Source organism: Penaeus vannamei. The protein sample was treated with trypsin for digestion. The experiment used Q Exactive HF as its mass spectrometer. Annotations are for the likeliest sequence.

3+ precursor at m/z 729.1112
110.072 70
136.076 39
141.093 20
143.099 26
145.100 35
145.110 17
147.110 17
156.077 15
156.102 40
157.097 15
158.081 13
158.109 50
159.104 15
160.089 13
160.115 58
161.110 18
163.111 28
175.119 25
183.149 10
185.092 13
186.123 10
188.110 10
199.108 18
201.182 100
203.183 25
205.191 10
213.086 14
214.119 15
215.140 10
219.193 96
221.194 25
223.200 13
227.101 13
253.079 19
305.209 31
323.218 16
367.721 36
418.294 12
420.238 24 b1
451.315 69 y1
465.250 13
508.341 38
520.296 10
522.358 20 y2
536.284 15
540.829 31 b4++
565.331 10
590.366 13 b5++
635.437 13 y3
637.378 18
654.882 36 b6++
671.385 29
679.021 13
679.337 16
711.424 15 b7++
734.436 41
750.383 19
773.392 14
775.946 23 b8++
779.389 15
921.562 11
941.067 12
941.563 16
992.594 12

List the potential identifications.
  (+304.21)-DK(+304.21)VEVELELAK(+304.21) [high]

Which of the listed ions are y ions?
y1, y2 and y3.